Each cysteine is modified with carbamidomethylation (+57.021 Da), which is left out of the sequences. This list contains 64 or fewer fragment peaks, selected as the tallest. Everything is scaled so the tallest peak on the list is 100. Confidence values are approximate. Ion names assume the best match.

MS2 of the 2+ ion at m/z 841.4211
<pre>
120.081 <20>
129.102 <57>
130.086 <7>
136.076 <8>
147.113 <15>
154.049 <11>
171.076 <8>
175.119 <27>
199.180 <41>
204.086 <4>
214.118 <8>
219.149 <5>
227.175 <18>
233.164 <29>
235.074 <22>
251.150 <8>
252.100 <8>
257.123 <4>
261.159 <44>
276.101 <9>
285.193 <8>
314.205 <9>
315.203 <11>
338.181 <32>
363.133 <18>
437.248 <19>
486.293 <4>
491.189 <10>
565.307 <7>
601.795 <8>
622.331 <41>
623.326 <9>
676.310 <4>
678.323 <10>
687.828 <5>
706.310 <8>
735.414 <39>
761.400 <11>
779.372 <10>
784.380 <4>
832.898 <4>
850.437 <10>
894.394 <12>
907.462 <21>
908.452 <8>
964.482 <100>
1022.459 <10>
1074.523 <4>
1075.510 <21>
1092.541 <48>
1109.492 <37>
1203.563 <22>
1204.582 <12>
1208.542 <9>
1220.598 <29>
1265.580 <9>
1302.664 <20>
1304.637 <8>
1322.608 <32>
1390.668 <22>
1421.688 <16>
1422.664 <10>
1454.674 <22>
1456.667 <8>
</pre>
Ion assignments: Imm-F (120.081) | y1-H2O (129.102) | y1-NH3 (130.086) | y1 (147.113) | internal VGG (214.118) | a2 (233.164) | b2 (261.159) | y6 (678.323) | y7 (779.372) | precursor-NH3++ (832.898) | y8 (894.394) | y9 (1022.459) | b11-NH3 (1074.523) | y10 (1109.492) | y11 (1208.542) | y12 (1265.580) | y13 (1322.608) | y14 (1421.688)
Possible identities:
#1 IFVGGVSQDTSSEEVK, 0.99
Calculated mass: 1680.8206 Da
Share of listed intensity explained: 30%
Cleavages seen: 10 of 15
Species: Nasonia vitripennis
Neutral mass: 1680.828 Da
Order not shown by the fragments: I1-F2, S11-V15
Another precursor seems to contribute: IISM[Oxidation]QQGGDLGQVYR [z=2] - y1 (175.119) | b2 (227.175) | b3 (314.205) | y2 (338.181) | y3 (437.248) | y4 (565.307) | y5 (622.331) | y6 (735.414) | y7 (850.437) | y8 (907.462) | y9 (964.482) | y10 (1092.541) | y11 (1220.598)

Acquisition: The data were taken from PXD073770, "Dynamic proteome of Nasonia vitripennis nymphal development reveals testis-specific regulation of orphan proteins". In terms of species, the sample is from Nasonia vitripennis. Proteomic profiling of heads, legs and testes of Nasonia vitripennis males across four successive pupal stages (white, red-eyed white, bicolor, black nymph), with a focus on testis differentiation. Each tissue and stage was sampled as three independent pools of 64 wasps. Digest: trypsin. The measurements were made on Q Exactive HF.